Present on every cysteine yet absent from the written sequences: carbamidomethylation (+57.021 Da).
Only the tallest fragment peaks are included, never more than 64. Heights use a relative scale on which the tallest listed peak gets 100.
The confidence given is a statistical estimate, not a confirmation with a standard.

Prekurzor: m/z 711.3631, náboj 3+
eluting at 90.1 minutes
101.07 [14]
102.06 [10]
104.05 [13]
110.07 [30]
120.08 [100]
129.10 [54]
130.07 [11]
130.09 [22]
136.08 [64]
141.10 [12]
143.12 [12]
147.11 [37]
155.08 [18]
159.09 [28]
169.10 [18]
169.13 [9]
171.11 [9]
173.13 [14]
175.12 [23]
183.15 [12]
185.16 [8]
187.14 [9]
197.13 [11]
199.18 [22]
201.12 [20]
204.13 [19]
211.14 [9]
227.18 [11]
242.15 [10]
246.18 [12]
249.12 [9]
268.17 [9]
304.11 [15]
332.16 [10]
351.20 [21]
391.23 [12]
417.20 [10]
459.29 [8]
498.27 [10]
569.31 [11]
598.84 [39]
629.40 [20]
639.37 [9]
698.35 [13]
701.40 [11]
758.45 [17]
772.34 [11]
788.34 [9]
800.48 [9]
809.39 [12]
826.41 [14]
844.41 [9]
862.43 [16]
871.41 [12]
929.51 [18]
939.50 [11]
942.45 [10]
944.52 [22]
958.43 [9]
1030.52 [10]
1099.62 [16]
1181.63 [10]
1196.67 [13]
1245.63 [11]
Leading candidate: NKLEETFPAYLQEAFFGK
Match confidence: very strong
Could also be: none
Bonds covered: 10 of 17
Protein: Histone-lysine N-methyltransferase 2C (KMT2C, Q8NEZ4)
Species: Homo sapiens
Residues whose order the peaks leave open: N1-F7, P8-A9
Ions assigned: 120.08 = F immonium, 136.08 = Y immonium, 129.10 = y1-18, 147.11 = y1, 130.09 = y1-17, 351.20 = y3, 204.13 = y2, 862.43 = b7, 101.07 = Q immonium, 826.41 = y7, 698.35 = y6, 809.39 = y7-17, 939.50 = y8, 569.31 = y5, 942.45 = b8-17, 332.16 = PAY internal, 102.06 = E immonium, 1030.52 = b9, 498.27 = y4, 844.41 = b7-18
Likely also present: LLPGIEVLWTGPK/2 at m/z 711.92, with 227.18 = b2, 701.40 = y6, 929.51 = y8, 1099.62 = y10, 1196.67 = y11

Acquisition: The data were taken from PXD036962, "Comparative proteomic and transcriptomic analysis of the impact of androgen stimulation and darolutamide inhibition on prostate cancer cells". This one is from Homo sapiens. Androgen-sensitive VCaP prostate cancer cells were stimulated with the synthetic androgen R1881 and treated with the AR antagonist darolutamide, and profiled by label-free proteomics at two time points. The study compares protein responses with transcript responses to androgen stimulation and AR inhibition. Recorded for this sample: strain: VCaP; material: prostate cancer cell line. Proteins were proteolysed with trypsin. Fragmentation by HCD; spectra measured on Q Exactive Plus.